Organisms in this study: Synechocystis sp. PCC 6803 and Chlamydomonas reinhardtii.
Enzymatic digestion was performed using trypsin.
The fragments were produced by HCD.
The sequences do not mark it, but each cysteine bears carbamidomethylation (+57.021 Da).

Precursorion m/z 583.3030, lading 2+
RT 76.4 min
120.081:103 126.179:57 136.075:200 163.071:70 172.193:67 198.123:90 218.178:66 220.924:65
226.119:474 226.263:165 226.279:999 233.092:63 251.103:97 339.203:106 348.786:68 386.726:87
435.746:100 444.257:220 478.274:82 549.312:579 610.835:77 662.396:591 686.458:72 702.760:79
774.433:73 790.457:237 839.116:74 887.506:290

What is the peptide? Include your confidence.
YDPQIAVFGR
Probability: 99%

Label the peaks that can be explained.
120.081  imm(F)
136.075  imm(Y)
198.123  int(PQ-CO)
226.119  int(PQ)
251.103  a2+
339.203  int(PQI)
435.746  y8-NH3++
444.257  y8++
478.274  y4+
549.312  y5+
662.396  y6+
790.457  y7+
887.506  y8+

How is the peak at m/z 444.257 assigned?
That peak, m/z 444.257, is y8++: the last 8 residues (PQIAVFGR), charge 2+.

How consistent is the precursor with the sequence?
From the calculated m/z, 583.3037, an error of -1.1 ppm follows.

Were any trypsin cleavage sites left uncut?
None were missed.